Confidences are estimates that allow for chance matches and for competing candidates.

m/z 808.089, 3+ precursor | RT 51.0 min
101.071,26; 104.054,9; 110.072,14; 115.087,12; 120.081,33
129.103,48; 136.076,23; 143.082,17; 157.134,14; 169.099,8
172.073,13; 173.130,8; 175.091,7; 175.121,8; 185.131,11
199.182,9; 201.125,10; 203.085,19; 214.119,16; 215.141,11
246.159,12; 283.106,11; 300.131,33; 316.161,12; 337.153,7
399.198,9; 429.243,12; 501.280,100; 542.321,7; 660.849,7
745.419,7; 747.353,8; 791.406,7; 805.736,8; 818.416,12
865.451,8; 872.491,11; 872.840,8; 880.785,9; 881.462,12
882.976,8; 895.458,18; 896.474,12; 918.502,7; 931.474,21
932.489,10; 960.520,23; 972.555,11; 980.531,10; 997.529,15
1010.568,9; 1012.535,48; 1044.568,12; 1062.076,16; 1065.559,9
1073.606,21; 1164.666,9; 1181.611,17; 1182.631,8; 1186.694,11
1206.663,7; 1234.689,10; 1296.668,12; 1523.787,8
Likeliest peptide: GNQVTSAEILIDHLLAMDPGTAR
Confidence: 99%
Other possibilities: none
Modifications: none | Theoretical neutral mass: 2421.2322 Da | Cleavages seen: 13 of 22 | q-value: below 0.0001 | From protein: Flagellar biosynthesis protein FlhA (flhA, Q3V888) | Protein positions: 430-452 | Order not shown by the fragments: G1-N2, T5-S6, E8-I11, L15-A16, M17-D18, P19-T21
Interpreted peaks: 101.071 imm(Q), 104.054 imm(M), 110.072 imm(H), 172.073 b2, 175.121 y1, 246.159 y2, 283.106 b3-NH3, 300.131 b3, 399.198 b4, 501.280 y5, 747.353 y7, 882.976 y16++, 895.458 b17-NH3++, 918.502 y17++, 931.474 y9, 1012.535 y19++, 1044.568 y10, 1062.076 y20++, 1181.611 y11, 1296.668 y12

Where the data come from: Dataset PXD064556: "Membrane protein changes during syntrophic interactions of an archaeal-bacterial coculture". Organisms in this study: Nitratidesulfovibrio vulgaris str. Hildenborough and Methanococcus maripaludis S2. Proteins were subjected to digestion with trypsin. The instrument was Orbitrap Exploris 480, and the fragmentation method was HCD.